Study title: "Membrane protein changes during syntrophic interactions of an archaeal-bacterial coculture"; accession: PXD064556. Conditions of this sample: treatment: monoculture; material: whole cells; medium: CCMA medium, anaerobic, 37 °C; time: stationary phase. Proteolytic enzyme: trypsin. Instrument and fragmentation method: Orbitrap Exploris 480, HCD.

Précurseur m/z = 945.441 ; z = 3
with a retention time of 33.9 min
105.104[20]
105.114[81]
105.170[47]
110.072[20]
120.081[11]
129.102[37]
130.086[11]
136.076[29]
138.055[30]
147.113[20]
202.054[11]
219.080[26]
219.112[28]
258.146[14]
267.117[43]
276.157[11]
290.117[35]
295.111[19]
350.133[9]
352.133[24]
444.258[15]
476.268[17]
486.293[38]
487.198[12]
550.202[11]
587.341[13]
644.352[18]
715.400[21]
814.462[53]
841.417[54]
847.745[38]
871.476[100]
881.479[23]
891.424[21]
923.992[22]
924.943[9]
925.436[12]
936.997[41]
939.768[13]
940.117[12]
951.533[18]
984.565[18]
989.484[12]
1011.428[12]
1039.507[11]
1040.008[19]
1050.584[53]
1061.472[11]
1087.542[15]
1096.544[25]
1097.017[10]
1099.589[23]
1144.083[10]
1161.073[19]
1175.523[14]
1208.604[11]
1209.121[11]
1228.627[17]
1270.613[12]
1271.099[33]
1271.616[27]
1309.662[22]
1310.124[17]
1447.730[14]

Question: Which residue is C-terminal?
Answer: K, that is, lysine.

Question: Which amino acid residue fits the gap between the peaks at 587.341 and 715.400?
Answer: The separation is 128.059, consistent with glutamine (Q) at residue mass 128.059.

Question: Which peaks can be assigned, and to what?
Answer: 147.113: y1; 276.157: y2; 486.293: y4; 587.341: y5; 715.400: y6; 814.462: y7; 951.533: y8; 476.268: y8^2; 924.943: y15^2; 1039.507: y17^2; 1270.613: y21^2; 295.111: b2; 352.133: b3; 129.102: y1-H2O; 130.086: y1-NH3; 258.146: y2-H2O; 1087.542: y18-NH3^2; 267.117: a2; 939.768: parent-NH3^3; 350.133: internal GYE; 110.072: imm H; 120.081: imm F; 136.076: imm Y; 925.436: y15^2 M+1; 1040.008: y17^2 M+1

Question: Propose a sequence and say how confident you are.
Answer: YMGYELTKTMEFEEMHVQTPLEK - 0.99
Probably co-isolated: AMAM[+15.9949]EIEEKPDISFEDIGGLNNQIR (3+), giving 550.202: b5; 644.352: y5; 871.476: y8; 984.565: y9; 1099.589: y10; 1228.627: y11